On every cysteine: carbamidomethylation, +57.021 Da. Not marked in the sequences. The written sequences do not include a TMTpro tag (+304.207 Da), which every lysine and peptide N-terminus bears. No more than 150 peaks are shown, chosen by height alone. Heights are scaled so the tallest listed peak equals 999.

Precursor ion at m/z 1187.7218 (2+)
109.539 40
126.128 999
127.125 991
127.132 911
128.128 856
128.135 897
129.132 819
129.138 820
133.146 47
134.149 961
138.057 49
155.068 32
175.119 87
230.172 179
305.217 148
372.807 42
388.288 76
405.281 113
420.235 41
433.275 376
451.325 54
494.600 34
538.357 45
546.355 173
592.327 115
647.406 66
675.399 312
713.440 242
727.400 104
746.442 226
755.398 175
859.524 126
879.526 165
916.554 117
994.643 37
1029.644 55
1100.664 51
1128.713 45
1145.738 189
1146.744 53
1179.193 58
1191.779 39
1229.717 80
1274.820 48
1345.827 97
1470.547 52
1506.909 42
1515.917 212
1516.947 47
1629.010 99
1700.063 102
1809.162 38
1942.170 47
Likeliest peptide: QLEALGLAEKPQLVTR [secure]
Modifications: only the fixed ones | Mass error: +2.1 ppm | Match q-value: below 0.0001 | Protein: Synaptojanin-1 (Synj1, Q8CHC4) | Protein's organism: Mus musculus | Stretches of unproven order: P11-T15
Matched peaks: y1+ = 175.119; y6+ = 713.440; y7+ = 1145.738; y9+ = 1345.827; y11+ = 1515.917; y12+ = 1629.010; y13+ = 1700.063; y15+ = 1942.170; b1+ = 433.275; b2+ = 546.355; b3+ = 675.399; b4+ = 746.442; b5+ = 859.524; b6+ = 916.554; b7+ = 1029.644; b8+ = 1100.664; b9+ = 1229.717; y7-NH3+ = 1128.713; a1+ = 405.281; a3+ = 647.406; parent-NH3++ = 1179.193; whole tag = 305.217; tag reporter = 126.128; tag reporter = 127.125; tag reporter = 127.132; tag reporter = 128.128; tag reporter = 128.135; tag reporter = 129.132; tag reporter = 129.138; tag reporter = 133.146; tag reporter = 134.149; y7+ M+1 = 1146.744

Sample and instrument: Source species: Mus musculus. Sample details: material: medial prefrontal cortex. The proteins had been digested by trypsin. Mass spectrometer: Orbitrap Fusion Lumos.